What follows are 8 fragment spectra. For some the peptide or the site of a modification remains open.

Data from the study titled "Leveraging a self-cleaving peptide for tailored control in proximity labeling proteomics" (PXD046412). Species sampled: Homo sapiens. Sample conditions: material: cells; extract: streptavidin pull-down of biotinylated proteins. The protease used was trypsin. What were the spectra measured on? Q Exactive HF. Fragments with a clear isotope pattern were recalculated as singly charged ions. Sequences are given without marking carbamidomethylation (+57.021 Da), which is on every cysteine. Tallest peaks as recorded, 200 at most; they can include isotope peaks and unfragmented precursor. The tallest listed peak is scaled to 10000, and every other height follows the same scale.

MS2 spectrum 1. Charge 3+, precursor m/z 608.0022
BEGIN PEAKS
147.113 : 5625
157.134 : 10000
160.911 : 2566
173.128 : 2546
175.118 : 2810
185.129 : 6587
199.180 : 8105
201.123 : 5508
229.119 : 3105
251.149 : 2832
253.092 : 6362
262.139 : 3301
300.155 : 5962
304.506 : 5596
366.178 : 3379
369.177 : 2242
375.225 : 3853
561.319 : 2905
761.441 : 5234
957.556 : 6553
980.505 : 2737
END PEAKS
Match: LADISLHDPVSISVLDK (99%)
What each peak is: 157.134 is a2, 185.129 is b2, 957.556 is y9, 253.092 is internal HD, 300.155 is b3, 147.113 is y1, 201.123 is internal IS, 761.441 is y7, 375.225 is y3, 366.178 is internal LHD, 262.139 is y2, 229.119 is internal DI, 561.319 is y5, 251.149 is internal LH, 173.128 is internal IS-CO

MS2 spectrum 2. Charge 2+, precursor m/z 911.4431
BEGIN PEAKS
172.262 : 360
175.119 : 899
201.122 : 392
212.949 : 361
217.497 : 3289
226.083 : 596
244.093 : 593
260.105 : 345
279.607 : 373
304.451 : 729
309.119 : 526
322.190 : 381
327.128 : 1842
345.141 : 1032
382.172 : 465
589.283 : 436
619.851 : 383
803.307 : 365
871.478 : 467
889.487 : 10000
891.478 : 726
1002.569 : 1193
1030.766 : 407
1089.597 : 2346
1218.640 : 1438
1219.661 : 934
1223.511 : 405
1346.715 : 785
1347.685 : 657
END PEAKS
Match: ENTMQESLPSGIVNFR (99%)
What each peak is: 889.487 is y8, 1089.597 is y10, 327.128 is b3-H2O, 1218.640 is y11, 1002.569 is y9, 345.141 is b3, 175.119 is y1, 1346.715 is y12, 226.083 is b2-H2O, 244.093 is b2, 871.478 is y8-H2O, 201.122 is internal SL, 322.190 is y2, 260.105 is internal MQ

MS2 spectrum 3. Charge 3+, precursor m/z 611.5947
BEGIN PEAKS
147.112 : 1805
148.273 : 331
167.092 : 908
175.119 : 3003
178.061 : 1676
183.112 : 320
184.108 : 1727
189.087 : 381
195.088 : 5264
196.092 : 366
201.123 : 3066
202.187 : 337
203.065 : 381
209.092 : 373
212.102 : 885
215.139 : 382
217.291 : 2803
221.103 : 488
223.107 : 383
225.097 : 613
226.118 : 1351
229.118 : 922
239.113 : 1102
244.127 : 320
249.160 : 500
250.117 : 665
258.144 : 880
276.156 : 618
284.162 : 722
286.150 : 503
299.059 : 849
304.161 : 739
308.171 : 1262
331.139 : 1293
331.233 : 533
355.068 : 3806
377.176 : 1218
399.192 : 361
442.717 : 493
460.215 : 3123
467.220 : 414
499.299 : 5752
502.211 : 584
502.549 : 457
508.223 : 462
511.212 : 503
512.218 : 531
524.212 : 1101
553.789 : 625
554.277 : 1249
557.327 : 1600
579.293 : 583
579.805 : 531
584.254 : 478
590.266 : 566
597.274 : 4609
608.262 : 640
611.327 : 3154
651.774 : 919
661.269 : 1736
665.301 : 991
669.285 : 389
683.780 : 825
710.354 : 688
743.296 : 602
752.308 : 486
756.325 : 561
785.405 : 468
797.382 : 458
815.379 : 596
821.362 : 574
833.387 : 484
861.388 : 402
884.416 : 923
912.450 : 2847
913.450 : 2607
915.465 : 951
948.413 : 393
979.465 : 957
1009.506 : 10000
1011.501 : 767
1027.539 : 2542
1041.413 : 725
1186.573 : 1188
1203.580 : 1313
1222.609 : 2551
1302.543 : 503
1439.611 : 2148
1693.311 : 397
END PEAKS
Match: DLTHSDSESSLHM(ox)SDR (99%)
What each peak is: 597.274 is y5-CH4SO, 460.215 is y4-CH4SO, 201.123 is a2, 175.119 is y1, 1439.611 is y13-CH4SO, 661.269 is y5, 331.139 is y5²⁺, 377.176 is y3, 524.212 is y4, 884.416 is y8-CH4SO, 229.118 is b2, 683.780 is y12²⁺, 1041.413 is b10-H2O, 710.354 is y6-CH4SO, 743.296 is y13-H2O²⁺, 590.266 is precursor-CH4SO³⁺, 756.325 is b7, 752.308 is y13²⁺, 467.220 is b4, 861.388 is y7, 948.413 is y8, 669.285 is b6

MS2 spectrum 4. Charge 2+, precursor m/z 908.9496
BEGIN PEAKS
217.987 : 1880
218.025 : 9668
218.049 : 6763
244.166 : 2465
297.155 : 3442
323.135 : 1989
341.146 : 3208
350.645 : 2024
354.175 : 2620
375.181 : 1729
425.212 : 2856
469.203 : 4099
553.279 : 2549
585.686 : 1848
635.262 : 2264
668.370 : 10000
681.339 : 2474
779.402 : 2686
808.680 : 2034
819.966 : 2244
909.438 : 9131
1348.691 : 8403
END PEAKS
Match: DPQQPAQQQQPAQQPK (90%)
What each peak is: 668.370 is y6, 1348.691 is y12, 469.203 is b4, 297.155 is internal QPA, 341.146 is b3, 425.212 is internal QQPA, 779.402 is y7-NH3, 354.175 is internal PQQ, 244.166 is y2, 323.135 is b3-H2O

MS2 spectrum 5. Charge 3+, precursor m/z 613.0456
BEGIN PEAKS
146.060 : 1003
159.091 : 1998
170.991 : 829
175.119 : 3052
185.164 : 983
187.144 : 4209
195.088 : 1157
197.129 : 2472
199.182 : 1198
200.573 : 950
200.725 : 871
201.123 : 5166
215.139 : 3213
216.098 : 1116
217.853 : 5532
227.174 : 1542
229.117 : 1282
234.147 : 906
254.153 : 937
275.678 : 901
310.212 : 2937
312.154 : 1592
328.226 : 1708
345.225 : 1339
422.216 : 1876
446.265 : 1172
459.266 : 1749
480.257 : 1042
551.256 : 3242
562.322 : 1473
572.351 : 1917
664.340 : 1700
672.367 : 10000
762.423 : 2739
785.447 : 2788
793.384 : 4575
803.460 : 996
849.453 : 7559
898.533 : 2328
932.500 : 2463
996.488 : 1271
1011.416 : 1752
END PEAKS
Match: LLTDVLSRPLTLGLGLR (90%)
What each peak is: 175.119 is y1, 310.212 is b3-H2O, 898.533 is b8, 328.226 is b3, 227.174 is b2, 345.225 is y3, 199.182 is a2

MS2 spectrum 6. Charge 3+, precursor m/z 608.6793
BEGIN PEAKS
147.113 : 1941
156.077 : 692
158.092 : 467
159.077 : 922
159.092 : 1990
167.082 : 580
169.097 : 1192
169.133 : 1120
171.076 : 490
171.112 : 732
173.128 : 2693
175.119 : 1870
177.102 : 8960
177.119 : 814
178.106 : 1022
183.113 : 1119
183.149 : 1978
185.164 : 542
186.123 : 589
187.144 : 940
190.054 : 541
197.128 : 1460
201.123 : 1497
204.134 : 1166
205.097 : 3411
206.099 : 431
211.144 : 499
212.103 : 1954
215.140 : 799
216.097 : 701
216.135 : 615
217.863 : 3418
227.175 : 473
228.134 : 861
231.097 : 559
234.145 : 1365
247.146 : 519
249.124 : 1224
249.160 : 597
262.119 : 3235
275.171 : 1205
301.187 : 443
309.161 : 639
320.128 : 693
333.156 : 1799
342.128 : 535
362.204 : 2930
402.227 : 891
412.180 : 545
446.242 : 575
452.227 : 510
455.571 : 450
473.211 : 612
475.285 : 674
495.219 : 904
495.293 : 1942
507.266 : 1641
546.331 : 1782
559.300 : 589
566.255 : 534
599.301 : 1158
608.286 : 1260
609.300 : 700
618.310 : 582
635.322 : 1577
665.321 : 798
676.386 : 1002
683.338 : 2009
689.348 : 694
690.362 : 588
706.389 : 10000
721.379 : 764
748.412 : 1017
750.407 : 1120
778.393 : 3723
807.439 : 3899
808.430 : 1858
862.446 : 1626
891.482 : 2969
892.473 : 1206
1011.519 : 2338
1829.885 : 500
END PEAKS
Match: NLLDHLTRMRSNLLK (70%)
What each peak is: 706.389 is b6, 807.439 is b7, 147.113 is y1, 676.386 is y11-NH3²⁺, 187.144 is y3²⁺, 228.134 is b2

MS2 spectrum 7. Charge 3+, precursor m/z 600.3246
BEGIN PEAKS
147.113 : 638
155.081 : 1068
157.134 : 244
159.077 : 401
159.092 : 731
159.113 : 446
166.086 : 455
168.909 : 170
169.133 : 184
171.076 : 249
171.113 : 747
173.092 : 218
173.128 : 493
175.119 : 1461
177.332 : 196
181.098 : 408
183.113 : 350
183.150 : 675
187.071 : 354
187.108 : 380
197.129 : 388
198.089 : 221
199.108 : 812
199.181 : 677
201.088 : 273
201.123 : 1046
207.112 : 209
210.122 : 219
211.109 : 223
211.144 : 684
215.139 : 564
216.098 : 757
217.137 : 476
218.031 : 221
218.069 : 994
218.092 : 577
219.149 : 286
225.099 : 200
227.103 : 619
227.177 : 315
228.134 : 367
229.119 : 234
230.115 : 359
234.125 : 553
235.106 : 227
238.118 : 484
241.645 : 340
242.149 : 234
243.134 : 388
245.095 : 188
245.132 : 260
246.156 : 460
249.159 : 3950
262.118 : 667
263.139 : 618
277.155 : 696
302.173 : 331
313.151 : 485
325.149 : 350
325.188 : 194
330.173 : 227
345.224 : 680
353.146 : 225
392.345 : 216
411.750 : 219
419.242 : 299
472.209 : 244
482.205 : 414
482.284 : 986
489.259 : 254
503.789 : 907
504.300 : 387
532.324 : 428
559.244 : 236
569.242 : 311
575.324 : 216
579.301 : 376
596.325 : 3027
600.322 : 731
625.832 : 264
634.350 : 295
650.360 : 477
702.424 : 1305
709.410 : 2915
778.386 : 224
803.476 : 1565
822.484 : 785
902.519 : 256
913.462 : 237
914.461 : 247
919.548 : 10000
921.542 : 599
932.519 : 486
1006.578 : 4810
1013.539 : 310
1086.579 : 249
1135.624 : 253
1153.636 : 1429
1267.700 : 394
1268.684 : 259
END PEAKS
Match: LYGPTNFSPIINHVAR (99%)
What each peak is: 919.548 is y8, 1006.578 is y9, 249.159 is a2, 596.325 is y5, 709.410 is y6, 175.119 is y1, 1153.636 is y10, 155.081 is internal GP, 482.284 is y4, 503.789 is y9²⁺, 199.108 is internal PT, 822.484 is y7, 216.098 is internal TN, 171.113 is internal VA, 600.322 is precursor³⁺, 277.155 is b2, 211.144 is internal PI, 345.224 is y3, 199.181 is internal II-CO, 183.150 is internal PI-CO, 262.118 is internal NF, 234.125 is internal NF-CO, 313.151 is internal PTN, 246.156 is y2, 181.098 is internal PT-H2O, 1267.700 is y11, 579.301 is y5-NH3, 228.134 is internal IN, 241.645 is y4²⁺, 227.177 is internal II, 634.350 is y11²⁺, 625.832 is y11-NH3²⁺, 902.519 is y8-NH3, 1135.624 is y10-H2O, 235.106 is internal FS, 198.089 is internal TN-H2O, 411.750 is y7²⁺, 207.112 is internal FS-CO

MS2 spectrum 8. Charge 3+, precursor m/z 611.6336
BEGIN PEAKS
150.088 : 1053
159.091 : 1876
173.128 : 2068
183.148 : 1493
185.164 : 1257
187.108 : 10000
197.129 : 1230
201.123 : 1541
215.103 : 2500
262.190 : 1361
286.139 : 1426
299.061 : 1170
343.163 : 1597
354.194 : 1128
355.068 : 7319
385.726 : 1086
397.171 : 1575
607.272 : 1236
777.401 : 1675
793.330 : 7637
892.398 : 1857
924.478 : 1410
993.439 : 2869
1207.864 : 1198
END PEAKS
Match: LMNDM(ox)TAVALNYGIYK (30%); LM(ox)NDMTAVALNYGIYK (25%)
Positional isomers that this scan does not fully resolve.
What each peak is (top candidate): 793.330 is b7, 892.398 is b8, 924.478 is y8-NH3